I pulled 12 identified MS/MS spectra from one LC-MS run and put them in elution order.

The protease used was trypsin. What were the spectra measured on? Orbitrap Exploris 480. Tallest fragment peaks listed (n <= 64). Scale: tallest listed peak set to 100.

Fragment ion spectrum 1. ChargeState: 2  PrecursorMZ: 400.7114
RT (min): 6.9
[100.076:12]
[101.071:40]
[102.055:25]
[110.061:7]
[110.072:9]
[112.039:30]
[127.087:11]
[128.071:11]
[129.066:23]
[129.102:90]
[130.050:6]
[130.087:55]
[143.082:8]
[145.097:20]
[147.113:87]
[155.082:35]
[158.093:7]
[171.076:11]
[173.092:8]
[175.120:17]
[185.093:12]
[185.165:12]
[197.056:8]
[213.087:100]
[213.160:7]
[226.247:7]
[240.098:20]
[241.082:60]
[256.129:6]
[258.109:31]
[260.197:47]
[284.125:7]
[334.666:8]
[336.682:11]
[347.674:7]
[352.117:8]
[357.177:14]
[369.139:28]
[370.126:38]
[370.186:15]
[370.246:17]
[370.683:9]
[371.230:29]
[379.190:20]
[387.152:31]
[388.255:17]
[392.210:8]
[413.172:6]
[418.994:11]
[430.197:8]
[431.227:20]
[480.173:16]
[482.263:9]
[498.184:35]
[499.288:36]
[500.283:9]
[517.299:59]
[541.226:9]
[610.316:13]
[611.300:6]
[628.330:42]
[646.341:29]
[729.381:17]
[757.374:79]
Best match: GPEEQLK, probability 0.98
Monoisotopic mass: 799.4076 Da; Share of listed intensity explained: 47%; Backbone bonds with an ion: 5 of 6; Precursor neutral mass: 799.408 Da
Peak annotations:
- y1-H2O, 129.102
- y1, 147.113
- y4, 517.299
- y1-NH3, 130.087
- y2, 260.197
- y5-H2O, 628.330
- Imm-Q, 101.071
- y4-H2O, 499.288
- b2, 155.082
- EEQ internal, 387.152
- y5, 646.341
- y3-NH3, 371.230
- EEQ-H2O internal, 369.139
- Imm-E, 102.055
- y3, 388.255
- y3-H2O, 370.246
- a2, 127.087
- b5, 541.226
- b3, 284.125
- a3, 256.129
- b4, 413.172

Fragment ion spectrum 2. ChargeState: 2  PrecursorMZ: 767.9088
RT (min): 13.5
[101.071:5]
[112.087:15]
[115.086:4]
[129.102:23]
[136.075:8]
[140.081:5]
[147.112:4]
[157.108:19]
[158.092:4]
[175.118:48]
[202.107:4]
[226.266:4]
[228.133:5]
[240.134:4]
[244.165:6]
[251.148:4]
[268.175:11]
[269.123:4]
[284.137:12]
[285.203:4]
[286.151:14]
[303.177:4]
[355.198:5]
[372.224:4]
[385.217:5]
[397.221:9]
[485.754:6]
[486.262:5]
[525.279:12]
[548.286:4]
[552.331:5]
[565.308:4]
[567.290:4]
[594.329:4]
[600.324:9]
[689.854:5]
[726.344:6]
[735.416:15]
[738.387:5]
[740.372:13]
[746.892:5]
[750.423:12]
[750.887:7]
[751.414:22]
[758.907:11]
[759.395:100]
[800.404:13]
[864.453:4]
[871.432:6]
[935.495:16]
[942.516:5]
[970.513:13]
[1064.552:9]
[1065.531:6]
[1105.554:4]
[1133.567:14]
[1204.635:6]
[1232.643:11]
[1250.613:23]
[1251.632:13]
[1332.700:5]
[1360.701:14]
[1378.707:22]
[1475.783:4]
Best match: RKWEAEAVYVQR, probability 0.99
Monoisotopic mass: 1533.8052 Da; Share of listed intensity explained: 66%; Backbone bonds with an ion: 10 of 11; Precursor neutral mass: 1533.803 Da
Peak annotations:
- precursor-NH3(2+), 759.395
- y1, 175.118
- y10, 1250.613
- y11, 1378.707
- y1-H2O, 157.108
- y8, 935.495
- y6, 735.416
- Imm-R-NH3, 112.087
- b9, 1133.567
- b11, 1360.701
- y2-NH3, 286.151
- b8, 970.513
- b6, 800.404
- precursor-H2O(2+), 758.907
- b2-NH3, 268.175
- b10, 1232.643
- b4, 600.324
- Imm-Y, 136.075
- b8(2+), 485.754
- b7, 871.432
- Imm-Q, 101.071
- y3-NH3, 385.217
- a8, 942.516
- VQ internal, 228.133
- a11, 1332.700
- y11(2+), 689.854
- y4-NH3, 548.286
- y2, 303.177
- y7, 864.453
- b2, 285.203
- y4, 565.308
- b9(2+), 567.290
- y1-NH3, 158.092

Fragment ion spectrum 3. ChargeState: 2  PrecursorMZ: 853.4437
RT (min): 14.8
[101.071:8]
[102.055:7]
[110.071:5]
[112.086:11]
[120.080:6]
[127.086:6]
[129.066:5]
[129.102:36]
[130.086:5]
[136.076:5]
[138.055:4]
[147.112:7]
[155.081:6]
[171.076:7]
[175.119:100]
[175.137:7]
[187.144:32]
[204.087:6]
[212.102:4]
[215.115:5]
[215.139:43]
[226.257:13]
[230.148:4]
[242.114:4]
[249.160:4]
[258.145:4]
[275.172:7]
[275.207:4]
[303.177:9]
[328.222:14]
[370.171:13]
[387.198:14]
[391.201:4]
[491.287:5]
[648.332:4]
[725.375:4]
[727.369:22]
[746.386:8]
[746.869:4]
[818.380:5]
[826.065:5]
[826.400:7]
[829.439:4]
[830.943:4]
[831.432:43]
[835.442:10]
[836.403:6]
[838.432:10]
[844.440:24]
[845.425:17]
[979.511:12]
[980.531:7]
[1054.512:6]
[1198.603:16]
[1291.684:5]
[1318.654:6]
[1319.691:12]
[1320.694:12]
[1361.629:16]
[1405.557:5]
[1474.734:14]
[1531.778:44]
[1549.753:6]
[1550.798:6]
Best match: TIIYGSTSRPSGVPDR, probability 0.90
Monoisotopic mass: 1704.8795 Da; Share of listed intensity explained: 54%; Backbone bonds with an ion: 6 of 15; Precursor neutral mass: 1704.873 Da
Peak annotations:
- y1, 175.119
- b15, 1531.778
- b2, 215.139
- a2, 187.144
- precursor-H2O(2+), 844.440
- y7, 727.369
- y13-NH3, 1361.629
- y3, 387.198
- b3, 328.222
- y14-NH3, 1474.734
- y3-NH3, 370.171
- b13 iso1, 1320.694
- b9, 979.511
- b13, 1319.691
- Imm-R-NH3, 112.086
- y14(2+), 746.386
- y10-NH3, 1054.512
- b4, 491.287
- Imm-Y, 136.076
- PSG internal, 242.114

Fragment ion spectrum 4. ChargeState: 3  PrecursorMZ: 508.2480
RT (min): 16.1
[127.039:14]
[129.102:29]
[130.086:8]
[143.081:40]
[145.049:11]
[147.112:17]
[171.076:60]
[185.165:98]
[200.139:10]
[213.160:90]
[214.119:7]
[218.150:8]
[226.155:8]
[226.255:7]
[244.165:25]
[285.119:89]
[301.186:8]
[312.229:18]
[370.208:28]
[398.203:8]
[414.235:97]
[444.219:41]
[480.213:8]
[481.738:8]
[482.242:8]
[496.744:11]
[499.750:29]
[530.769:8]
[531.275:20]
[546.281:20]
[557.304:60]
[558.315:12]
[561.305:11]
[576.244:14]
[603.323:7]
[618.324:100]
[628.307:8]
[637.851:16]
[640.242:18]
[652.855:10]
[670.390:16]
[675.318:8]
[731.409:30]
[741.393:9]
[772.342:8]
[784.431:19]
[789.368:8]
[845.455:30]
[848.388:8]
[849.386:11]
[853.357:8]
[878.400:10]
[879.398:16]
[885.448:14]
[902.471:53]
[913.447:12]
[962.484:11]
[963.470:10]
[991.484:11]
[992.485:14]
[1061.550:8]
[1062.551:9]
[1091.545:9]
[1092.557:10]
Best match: ARTDLLNVC(cam)M(ox)DAK, probability 0.90
Monoisotopic mass: 1521.7279 Da; Share of listed intensity explained: 18%; Backbone bonds with an ion: 8 of 12; Precursor neutral mass: 1521.722 Da
Peak annotations:
- b5, 557.304
- b4, 444.219
- y1-H2O, 129.102
- b7, 784.431
- y5, 640.242
- y1, 147.112
- b6, 670.390
- y5-CH4SO, 576.244
- y2-H2O, 200.139
- y2, 218.150
- y1-NH3, 130.086
- y7, 853.357
- y4, 480.213

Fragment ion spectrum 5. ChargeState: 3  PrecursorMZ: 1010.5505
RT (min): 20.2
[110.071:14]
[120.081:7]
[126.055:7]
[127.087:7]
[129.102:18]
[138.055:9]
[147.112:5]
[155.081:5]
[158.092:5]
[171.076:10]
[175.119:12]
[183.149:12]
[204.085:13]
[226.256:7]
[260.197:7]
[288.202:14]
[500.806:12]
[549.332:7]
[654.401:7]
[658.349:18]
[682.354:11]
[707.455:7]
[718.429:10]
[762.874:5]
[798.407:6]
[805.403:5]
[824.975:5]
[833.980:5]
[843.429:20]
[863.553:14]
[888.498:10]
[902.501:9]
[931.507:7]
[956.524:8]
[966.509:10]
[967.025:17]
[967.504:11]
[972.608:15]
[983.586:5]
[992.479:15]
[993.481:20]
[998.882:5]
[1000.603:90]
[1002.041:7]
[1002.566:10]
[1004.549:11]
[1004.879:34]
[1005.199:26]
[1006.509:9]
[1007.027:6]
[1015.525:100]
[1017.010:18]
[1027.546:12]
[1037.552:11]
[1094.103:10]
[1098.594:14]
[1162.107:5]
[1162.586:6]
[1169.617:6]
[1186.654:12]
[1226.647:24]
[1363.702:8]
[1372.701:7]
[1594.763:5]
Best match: RLPQLVGVHPPLQGSSHGAAAIGQPSGELR, probability 0.99
Monoisotopic mass: 3028.6319 Da; Share of listed intensity explained: 66%; Backbone bonds with an ion: 16 of 29; Precursor neutral mass: 3028.630 Da
Peak annotations:
- y21(2+), 1015.525
- b9, 1000.603
- precursor-NH3(3+), 1004.879
- y13, 1226.647
- y8, 843.429
- y6, 658.349
- a9, 972.608
- y11, 1098.594
- Imm-H, 110.071
- y2, 288.202
- b8, 863.553
- y10, 1027.546
- y1, 175.119
- b9(2+), 500.806
- b24(2+), 1186.654
- precursor-H2O(3+), 1004.549
- y14(2+), 682.354
- b21(2+), 1037.552
- b13(2+), 718.429
- b22(2+), 1094.103
- y21-H2O(2+), 1006.509
- b17(2+), 902.501
- y9, 956.524
- y14, 1363.702
- b10(2+), 549.332
- b20(2+), 1002.041
- b12(2+), 654.401
- b2-NH3(2+), 127.087
- b6, 707.455
- y12, 1169.617
- y21-NH3(2+), 1007.027
- y24(2+), 1162.107
- y1-NH3, 158.092
- b9-NH3, 983.586
- b16-H2O(2+), 824.975
- b16(2+), 833.980

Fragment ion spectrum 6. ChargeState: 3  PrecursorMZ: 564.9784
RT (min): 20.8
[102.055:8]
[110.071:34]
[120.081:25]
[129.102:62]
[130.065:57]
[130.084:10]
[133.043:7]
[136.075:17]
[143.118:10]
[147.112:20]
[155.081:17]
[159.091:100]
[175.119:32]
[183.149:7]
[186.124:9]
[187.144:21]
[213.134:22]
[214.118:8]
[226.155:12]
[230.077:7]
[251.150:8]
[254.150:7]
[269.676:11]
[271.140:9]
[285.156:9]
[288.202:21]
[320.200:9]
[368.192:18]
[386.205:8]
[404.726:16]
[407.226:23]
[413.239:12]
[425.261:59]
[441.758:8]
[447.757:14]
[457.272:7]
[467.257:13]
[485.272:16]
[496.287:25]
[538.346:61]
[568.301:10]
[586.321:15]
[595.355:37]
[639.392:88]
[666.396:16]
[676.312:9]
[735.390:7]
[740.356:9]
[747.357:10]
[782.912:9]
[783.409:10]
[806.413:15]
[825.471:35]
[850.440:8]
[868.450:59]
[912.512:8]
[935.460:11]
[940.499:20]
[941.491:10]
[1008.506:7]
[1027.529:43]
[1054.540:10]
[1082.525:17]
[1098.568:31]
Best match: KPGVNVASDWTIHLR, probability 0.99
Monoisotopic mass: 1691.9107 Da; Share of listed intensity explained: 65%; Backbone bonds with an ion: 12 of 14; Precursor neutral mass: 1691.913 Da
Peak annotations:
- Imm-W, 159.091
- y5, 639.392
- y4, 538.346
- y3, 425.261
- b9, 868.450
- y8, 1027.529
- b6, 595.355
- y6, 825.471
- Imm-H, 110.071
- y1, 175.119
- y9, 1098.568
- b5, 496.287
- y3(2+), 213.134
- y2, 288.202
- y7, 940.499
- PGVN internal, 368.192
- PG internal, 155.081
- y6-NH3(2+), 404.726
- b7, 666.396
- PGVNV internal, 467.257
- b2, 226.155
- y6(2+), 413.239
- y4(2+), 269.676
- y14(2+) iso1, 783.409
- y5(2+), 320.200
- GVN internal, 271.140
- y14(2+), 782.912
- NVA internal, 285.156
- VN-CO internal, 186.124
- b9-H2O, 850.440
- IH internal, 251.150
- VN internal, 214.118
- PGV internal, 254.150

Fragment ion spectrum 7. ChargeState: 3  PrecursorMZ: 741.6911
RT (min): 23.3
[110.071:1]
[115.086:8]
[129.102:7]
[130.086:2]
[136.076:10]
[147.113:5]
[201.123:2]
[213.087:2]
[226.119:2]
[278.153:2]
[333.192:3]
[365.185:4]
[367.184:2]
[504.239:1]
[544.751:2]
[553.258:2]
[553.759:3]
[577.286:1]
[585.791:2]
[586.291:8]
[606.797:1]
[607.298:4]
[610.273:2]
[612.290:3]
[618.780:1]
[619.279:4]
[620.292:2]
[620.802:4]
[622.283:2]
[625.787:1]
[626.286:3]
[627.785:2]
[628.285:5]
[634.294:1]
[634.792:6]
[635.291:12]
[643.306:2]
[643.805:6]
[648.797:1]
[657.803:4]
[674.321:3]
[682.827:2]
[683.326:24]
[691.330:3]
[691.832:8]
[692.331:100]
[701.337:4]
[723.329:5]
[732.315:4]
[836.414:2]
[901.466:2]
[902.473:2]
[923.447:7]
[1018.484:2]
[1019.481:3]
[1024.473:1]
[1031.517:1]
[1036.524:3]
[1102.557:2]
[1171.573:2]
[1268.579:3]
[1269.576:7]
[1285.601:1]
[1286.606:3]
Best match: QSNSKYAASSYLSLTSSDWK, probability 0.90
Monoisotopic mass: 2222.0491 Da; Share of listed intensity explained: 14%; Backbone bonds with an ion: 8 of 19; Precursor neutral mass: 2222.051 Da
Peak annotations:
- Imm-Y, 136.076
- y8, 923.447
- y1-H2O, 129.102
- y1, 147.113
- y6, 723.329
- y2, 333.192
- y9, 1036.524
- y7, 836.414
- y5, 622.283
- y1-NH3, 130.086
- b10, 1024.473

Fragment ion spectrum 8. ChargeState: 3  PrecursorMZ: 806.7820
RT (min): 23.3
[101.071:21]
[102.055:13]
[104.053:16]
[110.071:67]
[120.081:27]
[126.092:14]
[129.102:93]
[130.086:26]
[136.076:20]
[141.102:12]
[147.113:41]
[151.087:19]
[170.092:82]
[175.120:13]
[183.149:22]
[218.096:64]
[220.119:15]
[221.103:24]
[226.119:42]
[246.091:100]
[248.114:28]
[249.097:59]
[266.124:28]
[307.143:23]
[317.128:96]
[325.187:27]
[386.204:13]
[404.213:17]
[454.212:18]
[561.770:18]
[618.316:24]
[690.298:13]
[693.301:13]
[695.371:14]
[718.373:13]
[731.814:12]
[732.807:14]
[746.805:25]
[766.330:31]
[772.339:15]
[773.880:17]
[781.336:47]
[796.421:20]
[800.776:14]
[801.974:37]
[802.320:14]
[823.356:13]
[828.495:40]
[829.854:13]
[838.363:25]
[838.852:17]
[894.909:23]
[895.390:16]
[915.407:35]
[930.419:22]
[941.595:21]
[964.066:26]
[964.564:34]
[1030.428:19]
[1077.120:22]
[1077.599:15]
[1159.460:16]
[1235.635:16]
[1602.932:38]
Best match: QHPEPQVPGTVGLHLGVTPSVIR, probability 0.90
Monoisotopic mass: 2417.3179 Da; Share of listed intensity explained: 27%; Backbone bonds with an ion: 6 of 22; Precursor neutral mass: 2417.324 Da
Peak annotations:
- Imm-H, 110.071
- b2-NH3, 249.097
- y8, 828.495
- y16, 1602.932
- y16(2+), 801.974
- y19(2+) iso1, 964.564
- b2, 266.124
- b2-H2O, 248.114
- PQV internal, 325.187
- y19(2+), 964.066
- y21(2+), 1077.120
- y9, 941.595
- a1, 101.071
- precursor-H2O(3+), 800.776
- y1, 175.120
- Imm-E, 102.055

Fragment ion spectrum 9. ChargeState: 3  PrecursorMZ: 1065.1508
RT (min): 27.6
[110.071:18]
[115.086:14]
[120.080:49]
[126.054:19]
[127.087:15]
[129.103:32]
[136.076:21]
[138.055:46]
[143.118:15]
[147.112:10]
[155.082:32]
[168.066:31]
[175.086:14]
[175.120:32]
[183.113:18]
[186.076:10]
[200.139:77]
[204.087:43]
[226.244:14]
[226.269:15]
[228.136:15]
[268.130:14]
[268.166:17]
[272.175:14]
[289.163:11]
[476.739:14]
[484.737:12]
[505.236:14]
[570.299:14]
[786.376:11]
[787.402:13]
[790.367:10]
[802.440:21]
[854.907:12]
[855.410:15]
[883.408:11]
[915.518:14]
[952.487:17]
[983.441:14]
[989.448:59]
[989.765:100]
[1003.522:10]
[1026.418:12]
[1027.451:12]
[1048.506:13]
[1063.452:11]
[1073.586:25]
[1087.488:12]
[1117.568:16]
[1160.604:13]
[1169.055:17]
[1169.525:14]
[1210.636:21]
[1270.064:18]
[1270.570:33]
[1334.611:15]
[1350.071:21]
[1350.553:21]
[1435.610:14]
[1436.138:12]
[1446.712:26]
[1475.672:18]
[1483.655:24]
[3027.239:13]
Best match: NLPGLC(cam)SDYC(cam)SAFHSNC(cam)HSAIALLTNDR, probability 0.90
Monoisotopic mass: 3192.4175 Da; Share of listed intensity explained: 35%; Backbone bonds with an ion: 12 of 27; Precursor neutral mass: 3192.431 Da
Peak annotations:
- a2, 200.139
- Imm-F, 120.080
- y22(2+) iso1, 1270.570
- y1, 175.120
- y10, 1073.586
- y26(2+), 1483.655
- y7, 802.440
- y23(2+), 1350.071
- Imm-Y, 136.076
- y11, 1210.636
- Imm-H, 110.071
- y22(2+), 1270.064
- LPG internal, 268.166
- b2, 228.136
- y15(2+) iso1, 855.410
- y4, 505.236
- y8, 915.518
- y15(2+), 854.907
- y19(2+), 1087.488
- y14(2+), 786.376

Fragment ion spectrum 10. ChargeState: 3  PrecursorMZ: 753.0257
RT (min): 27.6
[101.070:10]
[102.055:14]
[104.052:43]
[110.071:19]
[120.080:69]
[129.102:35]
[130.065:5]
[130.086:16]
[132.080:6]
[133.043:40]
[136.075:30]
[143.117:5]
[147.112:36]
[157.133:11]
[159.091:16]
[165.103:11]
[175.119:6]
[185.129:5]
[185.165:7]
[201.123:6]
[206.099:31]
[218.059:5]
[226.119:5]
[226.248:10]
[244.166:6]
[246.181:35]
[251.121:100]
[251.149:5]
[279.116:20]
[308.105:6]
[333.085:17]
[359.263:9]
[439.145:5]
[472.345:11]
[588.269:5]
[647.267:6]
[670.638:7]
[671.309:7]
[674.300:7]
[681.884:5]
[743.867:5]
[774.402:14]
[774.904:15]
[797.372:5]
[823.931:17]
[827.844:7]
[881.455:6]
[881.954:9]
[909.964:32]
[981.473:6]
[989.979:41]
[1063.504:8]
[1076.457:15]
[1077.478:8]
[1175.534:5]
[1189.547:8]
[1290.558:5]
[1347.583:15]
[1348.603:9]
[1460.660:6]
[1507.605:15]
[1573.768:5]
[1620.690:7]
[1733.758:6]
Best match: MFC(cam)GDVGENRFEEVDIIVK, probability 0.99
Monoisotopic mass: 2256.0555 Da; Share of listed intensity explained: 64%; Backbone bonds with an ion: 10 of 18; Precursor neutral mass: 2256.055 Da
Peak annotations:
- a2, 251.121
- Imm-F, 120.080
- Imm-M, 104.052
- y17(2+), 989.979
- Imm-C(cam), 133.043
- y1, 147.112
- y1-H2O, 129.102
- y2, 246.181
- y16(2+), 909.964
- b2, 279.116
- C(cam)GD internal, 333.085
- y14(2+), 823.931
- y1-NH3, 130.086
- y13(2+) iso1, 774.904
- y13(2+), 774.402
- Imm-E, 102.055
- y4, 472.345
- y3, 359.263
- y15(2+) iso1, 881.954
- y18(2+), 1063.504
- FC(cam) internal, 308.105
- y15(2+), 881.455
- y17-NH3(2+), 981.473
- b3, 439.145
- C(cam)G internal, 218.059

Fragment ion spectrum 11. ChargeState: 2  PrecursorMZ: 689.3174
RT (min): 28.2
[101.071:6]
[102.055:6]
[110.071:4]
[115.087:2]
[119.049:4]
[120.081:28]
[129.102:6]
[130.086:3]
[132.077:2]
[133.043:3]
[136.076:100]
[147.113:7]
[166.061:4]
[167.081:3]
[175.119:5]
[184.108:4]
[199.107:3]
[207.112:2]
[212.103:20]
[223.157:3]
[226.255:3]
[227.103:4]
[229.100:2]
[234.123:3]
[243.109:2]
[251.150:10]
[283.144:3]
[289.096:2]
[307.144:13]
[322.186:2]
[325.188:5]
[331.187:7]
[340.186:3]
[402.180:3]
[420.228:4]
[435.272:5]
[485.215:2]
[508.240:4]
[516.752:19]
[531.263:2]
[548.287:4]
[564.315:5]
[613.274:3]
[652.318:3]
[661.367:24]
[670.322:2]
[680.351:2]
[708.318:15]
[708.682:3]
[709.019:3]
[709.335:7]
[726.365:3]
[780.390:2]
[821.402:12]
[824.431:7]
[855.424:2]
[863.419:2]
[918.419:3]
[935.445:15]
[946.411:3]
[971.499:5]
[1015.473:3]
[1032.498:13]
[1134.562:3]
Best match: (pyro)-QAYPNLC(cam)QLC(cam)K, probability 0.99
Monoisotopic mass: 1376.6217 Da; Share of listed intensity explained: 61%; Backbone bonds with an ion: 8 of 10; Precursor neutral mass: 1376.620 Da
Peak annotations:
- Imm-Y, 136.076
- PN internal, 212.103
- y8(2+), 516.752
- y7, 935.445
- y5, 708.318
- y8, 1032.498
- y2, 307.144
- y6, 821.402
- y1, 147.113
- y1-H2O, 129.102
- Imm-Q, 101.071
- PNL internal, 325.188
- y3, 420.228
- y8-NH3(2+), 508.240
- y4, 548.287
- PN-CO internal, 184.108
- PNLC(cam)QL internal, 726.365
- PNLC(cam)Q internal, 613.274
- LC(cam)Q internal, 402.180
- y1-NH3, 130.086
- Imm-C(cam), 133.043
- y8-NH3, 1015.473
- y7-NH3, 918.419
- b6, 670.322
- C(cam)Q internal, 289.096
- PNLC(cam) internal, 485.215
- y4-NH3, 531.263

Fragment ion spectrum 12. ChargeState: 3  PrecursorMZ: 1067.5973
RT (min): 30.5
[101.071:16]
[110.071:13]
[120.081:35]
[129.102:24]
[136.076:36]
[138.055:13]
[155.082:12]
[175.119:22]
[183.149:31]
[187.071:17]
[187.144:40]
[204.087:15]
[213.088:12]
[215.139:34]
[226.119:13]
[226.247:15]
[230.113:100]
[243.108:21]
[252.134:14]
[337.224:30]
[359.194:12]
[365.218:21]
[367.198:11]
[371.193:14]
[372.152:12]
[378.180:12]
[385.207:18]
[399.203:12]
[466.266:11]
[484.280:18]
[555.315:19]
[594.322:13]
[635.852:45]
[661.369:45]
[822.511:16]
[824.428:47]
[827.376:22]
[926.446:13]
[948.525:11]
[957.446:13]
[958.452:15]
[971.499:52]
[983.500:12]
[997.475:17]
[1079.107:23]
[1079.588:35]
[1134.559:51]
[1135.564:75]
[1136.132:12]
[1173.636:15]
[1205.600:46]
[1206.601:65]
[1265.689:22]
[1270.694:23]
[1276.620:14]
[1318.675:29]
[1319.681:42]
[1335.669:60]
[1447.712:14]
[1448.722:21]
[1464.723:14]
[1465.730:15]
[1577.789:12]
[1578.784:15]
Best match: TITSVAVTSALPIIQKLEPQIAVANTYAC(cam)K, probability 0.90
Monoisotopic mass: 3199.7526 Da; Share of listed intensity explained: 28%; Backbone bonds with an ion: 9 of 29; Precursor neutral mass: 3199.770 Da
Peak annotations:
- y12, 1335.669
- a2, 187.144
- Imm-Y, 136.076
- b2, 215.139
- y1-H2O, 129.102
- y19(2+), 1079.107
- y7, 827.376
- y13-NH3 iso1, 1448.722
- b6-H2O, 555.315
- b4-H2O, 385.207
- b5-H2O, 484.280
- y9, 997.475
- Imm-Q, 101.071
- y14 iso1, 1578.784
- y13 iso1, 1465.730
- y13, 1464.723
- y13-NH3, 1447.712
- y8, 926.446
- y14, 1577.789
- y3, 378.180
- TSVA internal, 359.194